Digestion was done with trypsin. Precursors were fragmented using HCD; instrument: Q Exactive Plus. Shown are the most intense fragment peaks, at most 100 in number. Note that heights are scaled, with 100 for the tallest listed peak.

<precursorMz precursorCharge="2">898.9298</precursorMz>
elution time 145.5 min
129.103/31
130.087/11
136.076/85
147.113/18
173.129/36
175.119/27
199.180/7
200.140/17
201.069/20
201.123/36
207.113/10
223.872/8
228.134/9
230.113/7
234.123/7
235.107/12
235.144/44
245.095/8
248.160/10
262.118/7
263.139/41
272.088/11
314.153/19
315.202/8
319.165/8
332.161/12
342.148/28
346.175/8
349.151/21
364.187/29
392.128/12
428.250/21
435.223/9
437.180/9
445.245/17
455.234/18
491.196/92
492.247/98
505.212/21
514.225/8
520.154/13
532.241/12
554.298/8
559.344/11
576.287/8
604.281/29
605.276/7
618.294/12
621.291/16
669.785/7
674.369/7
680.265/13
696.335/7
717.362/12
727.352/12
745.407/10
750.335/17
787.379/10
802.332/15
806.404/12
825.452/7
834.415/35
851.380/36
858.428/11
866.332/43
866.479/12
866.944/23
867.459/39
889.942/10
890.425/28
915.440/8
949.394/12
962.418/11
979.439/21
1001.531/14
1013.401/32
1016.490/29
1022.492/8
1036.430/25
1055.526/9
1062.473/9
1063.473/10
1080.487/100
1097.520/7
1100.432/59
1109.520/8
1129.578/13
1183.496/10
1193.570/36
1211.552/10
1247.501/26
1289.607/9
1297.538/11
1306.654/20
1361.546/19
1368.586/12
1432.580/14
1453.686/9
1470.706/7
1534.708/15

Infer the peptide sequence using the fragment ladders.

Precursor neutral mass is 1795.845 Da (m/z 898.9298, charge state 2+).

y ladder, starting at 19.018 for water plus a proton, read from the C-terminus:
y1 147.113: +128.095 = K
y2 248.160: +101.047 = T
y4 492.247: +244.087 = a gap, perhaps D + E, or M(+15.99) + P
y5 621.291: +129.044 = E
y6 750.335: +129.044 = E
y7 851.380: +101.045 = T
y8 979.439: +128.059 = Q
y9 1080.487: +101.048 = T
y10 1193.570: +113.083 = L/I
y11 1306.654: +113.084 = L/I
y12 1534.708: +228.054 = C(+125.05)
Going from the last y ion to the whole peptide (MH+): 262.14 = a gap, perhaps V + Y

The b-ion series, read from the N-terminus, with a start of 1.007 (one proton):
b2 263.139: +262.132 = a gap, perhaps V + Y
b3 491.196: +228.057 = C(+125.05)
b4 604.281: +113.085 = L/I
b5 717.362: +113.081 = L/I

Partial sequence: [262.132]C(+125.05)LLTQTEE[244.087]TK. L stands for leucine or isoleucine, which have the same mass.

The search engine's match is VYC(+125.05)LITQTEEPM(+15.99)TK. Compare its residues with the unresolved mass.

- VY: calculated 262.132, observed 262.132
- PM(+15.99): calculated 244.088, observed 244.087
Its calculated mass is 1795.837 Da, and the precursor gives 1795.845.

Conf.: high
Peak identities: y1+ (147.11); y2+ (248.16); y4+ (492.25); y5+ (621.29); y6+ (750.34); y7+ (851.38); y8+ (979.44); y9+ (1080.49); y10+ (1193.57); y11+ (1306.65); y12+ (1534.71); b2+ (263.14); b3+ (491.20); b4+ (604.28); b5+ (717.36); y1-H2O+ (129.10); y1-NH3+ (130.09); y4-CH4SO+ (428.25); y7-CH4SO+ (787.38); y8-CH4SO+ (915.44); y8-NH3+ (962.42); y9-CH4SO+ (1016.49); y9-H2O+ (1062.47); y10-CH4SO+ (1129.58); y12-CH4SO+ (1470.71); a2+ (235.14); a4+ (576.29); int C(+125.05)LI (455.23); int YC(+125.05)L (505.21); int YC(+125.05)LI (618.29); imm. Y (136.08); y9-H2O+ iso1 (1063.47)